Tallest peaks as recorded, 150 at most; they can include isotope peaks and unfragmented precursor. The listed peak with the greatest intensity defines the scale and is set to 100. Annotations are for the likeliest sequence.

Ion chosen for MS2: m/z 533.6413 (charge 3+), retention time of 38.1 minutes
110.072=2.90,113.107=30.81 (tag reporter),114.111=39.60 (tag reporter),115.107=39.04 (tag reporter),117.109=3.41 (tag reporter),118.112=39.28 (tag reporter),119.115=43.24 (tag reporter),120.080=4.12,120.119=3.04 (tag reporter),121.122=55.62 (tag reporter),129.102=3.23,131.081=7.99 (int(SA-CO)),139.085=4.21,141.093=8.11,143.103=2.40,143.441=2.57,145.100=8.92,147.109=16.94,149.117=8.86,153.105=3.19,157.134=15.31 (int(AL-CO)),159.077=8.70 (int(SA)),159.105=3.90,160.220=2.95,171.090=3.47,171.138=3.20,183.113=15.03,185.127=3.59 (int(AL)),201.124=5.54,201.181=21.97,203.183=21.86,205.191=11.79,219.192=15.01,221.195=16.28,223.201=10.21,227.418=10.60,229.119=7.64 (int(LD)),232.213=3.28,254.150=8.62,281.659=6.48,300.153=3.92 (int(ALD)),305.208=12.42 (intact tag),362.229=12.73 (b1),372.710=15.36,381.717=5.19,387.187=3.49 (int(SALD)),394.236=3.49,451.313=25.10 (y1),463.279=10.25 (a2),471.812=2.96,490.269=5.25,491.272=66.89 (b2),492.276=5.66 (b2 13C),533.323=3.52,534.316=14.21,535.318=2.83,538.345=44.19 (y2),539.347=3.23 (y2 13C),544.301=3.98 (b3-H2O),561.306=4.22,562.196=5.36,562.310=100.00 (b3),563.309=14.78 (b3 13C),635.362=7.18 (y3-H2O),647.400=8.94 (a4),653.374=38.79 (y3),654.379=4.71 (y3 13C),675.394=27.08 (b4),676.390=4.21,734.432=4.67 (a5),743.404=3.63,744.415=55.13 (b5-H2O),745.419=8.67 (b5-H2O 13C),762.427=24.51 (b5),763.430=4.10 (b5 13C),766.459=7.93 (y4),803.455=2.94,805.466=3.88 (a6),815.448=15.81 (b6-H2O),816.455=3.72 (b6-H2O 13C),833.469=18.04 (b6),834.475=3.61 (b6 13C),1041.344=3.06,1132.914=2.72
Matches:
1. (+304.21)-GEALSALDSK(+304.21) [99%]
Mods: an iTRAQ 8-plex tag on the N-terminus and an iTRAQ 8-plex tag on K10 | Chemical formula: C55[13C]14H119N17[15N]2O23 | Monoisotopic mass: 1597.9137 Da | Precursor mass error: -7.2 ppm | Share of listed intensity explained: 73% | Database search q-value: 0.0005 | From protein: Vesicle-trafficking protein SEC22b (SEC22B, A0A8C2NFH2) | Species: Capra hircus | Order taken from the database: none

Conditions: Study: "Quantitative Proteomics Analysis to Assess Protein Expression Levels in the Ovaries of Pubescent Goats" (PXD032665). The sample was sourced from Capra hircus. Experimental condition: strain: Anhui white goat; material: ovary; itraq mix: prepubertal and pubertal ovaries. Peptides were produced with trypsin as the protease. Note that the instrument was Q Exactive HF.